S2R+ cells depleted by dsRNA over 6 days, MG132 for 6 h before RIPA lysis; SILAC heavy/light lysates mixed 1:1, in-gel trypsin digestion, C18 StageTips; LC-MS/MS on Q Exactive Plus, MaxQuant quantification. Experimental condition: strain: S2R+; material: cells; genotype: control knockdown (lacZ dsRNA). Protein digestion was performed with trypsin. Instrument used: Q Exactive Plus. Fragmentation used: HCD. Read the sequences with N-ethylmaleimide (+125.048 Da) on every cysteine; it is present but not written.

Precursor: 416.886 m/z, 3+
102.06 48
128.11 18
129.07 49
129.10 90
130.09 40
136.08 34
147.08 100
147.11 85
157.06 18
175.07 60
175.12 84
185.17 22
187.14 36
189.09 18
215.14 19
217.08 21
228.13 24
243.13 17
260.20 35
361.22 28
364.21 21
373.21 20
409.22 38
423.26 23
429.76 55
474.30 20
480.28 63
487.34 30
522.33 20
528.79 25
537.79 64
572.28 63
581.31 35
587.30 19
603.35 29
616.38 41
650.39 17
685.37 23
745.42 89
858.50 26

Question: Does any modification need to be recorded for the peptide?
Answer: None.

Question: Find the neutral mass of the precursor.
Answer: 1247.636 Da, which is the difference m/z − 1.00728 multiplied by 3.

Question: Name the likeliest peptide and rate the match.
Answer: SSDTIEEAKIR [0.99]

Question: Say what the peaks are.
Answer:
102.06  imm(E)
147.08  a2
157.06  b2-H2O
175.07  b2
175.12  y1
187.14  TI-CO internal
189.09  DT-CO internal
215.14  TI internal
217.08  DT internal
243.13  IE internal
364.21  y6-H2O^2
373.21  y6^2
429.76  y7^2
480.28  y8^2
487.34  y4
528.79  y9-H2O^2
537.79  y9^2
581.31  y10^2
616.38  y5
745.42  y6
858.50  y7

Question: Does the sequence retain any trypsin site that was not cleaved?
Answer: 1 skipped, after K9.

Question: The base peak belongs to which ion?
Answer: m/z 147.08: a2, the first 2 residues (SS), charge 1+, minus CO.

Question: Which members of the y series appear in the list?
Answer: y1, y4, y5, y6, y7, y8, y9 and y10.